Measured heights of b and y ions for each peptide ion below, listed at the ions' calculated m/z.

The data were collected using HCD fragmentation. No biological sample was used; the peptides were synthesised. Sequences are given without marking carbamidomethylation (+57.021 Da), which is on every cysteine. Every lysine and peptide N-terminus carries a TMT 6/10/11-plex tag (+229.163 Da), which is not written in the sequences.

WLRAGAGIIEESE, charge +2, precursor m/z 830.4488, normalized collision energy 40
[148.060,52.0] y1
[235.092,66.0] y2
[416.250,28.0] b1
[442.769,4.0] b6++
[471.280,76.0] b7++
[527.822,81.0] b8++
[529.334,26.0] b2
[584.364,65.0] b9++
[648.885,100.0] b10++
[685.435,9.0] b3
[713.406,30.0] b11++
[756.922,11.0] b12++
[941.552,36.0] b7
[1054.636,32.0] b8
[1131.564,5.0] y11
[1167.720,10.0] b9
[1244.648,9.0] y12
[1296.763,7.0] b10

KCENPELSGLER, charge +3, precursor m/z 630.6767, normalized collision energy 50
[175.119,100.0] y1
[294.218,8.0] b1++
[304.162,13.0] y2
[374.233,9.0] b2++
[417.246,2.0] y3
[438.754,24.0] b3++
[474.267,9.0] y4
[495.776,43.0] b4++
[544.302,8.0] b5++
[561.299,15.0] y5
[587.428,6.0] b1
[608.823,17.0] b6++
[665.365,2.0] b7++
[674.383,18.0] y6
[737.392,1.0] b9++
[747.459,1.0] b2
[803.426,6.0] y7
[876.501,4.0] b3
[900.479,12.0] y8
[990.544,8.0] b4
[1014.521,3.0] y9
[1143.564,1.0] y10
[1303.595,1.0] y11

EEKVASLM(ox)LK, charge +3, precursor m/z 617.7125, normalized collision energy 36
[359.213,25.7] b1
[376.276,57.1] y1
[423.260,40.0] b3++
[472.794,62.8] b4++
[488.255,25.7] b2
[489.360,42.8] y2
[508.313,91.4] b5++
[551.829,100.0] b6++
[608.371,71.4] b7++
[636.395,20.0] y3
[681.889,25.7] b8++
[738.431,11.4] b9++
[746.962,5.7] y9++
[749.479,5.7] y4
[836.511,14.3] y5
[907.548,8.6] y6
[944.582,5.7] b4
[1006.617,2.9] y7
[1015.619,11.4] b5
[1102.651,8.6] b6
[1215.735,8.6] b7